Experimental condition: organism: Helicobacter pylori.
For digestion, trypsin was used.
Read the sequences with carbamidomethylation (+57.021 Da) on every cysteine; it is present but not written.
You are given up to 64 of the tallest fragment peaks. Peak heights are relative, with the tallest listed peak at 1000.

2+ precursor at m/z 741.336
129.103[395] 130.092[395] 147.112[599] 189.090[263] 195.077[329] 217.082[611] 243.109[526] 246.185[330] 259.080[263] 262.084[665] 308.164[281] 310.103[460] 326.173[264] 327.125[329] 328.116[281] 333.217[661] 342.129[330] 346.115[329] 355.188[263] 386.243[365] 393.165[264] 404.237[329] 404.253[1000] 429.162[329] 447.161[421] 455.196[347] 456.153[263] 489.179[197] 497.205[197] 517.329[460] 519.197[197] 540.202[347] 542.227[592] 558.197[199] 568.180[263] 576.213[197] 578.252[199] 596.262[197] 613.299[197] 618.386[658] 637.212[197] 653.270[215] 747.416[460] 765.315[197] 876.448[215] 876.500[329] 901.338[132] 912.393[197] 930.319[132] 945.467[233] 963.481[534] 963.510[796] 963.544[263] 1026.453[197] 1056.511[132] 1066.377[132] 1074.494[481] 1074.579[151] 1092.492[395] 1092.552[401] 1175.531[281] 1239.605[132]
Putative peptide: GANM(ox)ESEETIASVK, very strong
Elemental formula: C59H100N16O26S | Calculated mass: 1480.6715 Da | Explained intensity: 36% | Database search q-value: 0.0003 | Residues the ladder does not order: G1-N3, S6-E7
Labelled peaks: y4+ at 404.25 | y9+ at 963.51 | y3+ at 333.22 | y6+ at 618.39 | y1+ at 147.11 | b6-CH4SO+ at 542.23 | b3+ at 243.11 | y5+ at 517.33 | y7+ at 747.42 | y10+ at 1092.55 | y1-H2O+ at 129.10 | y4-H2O+ at 386.24 | y2+ at 246.19 | b5+ at 519.20 | y11+ at 1239.61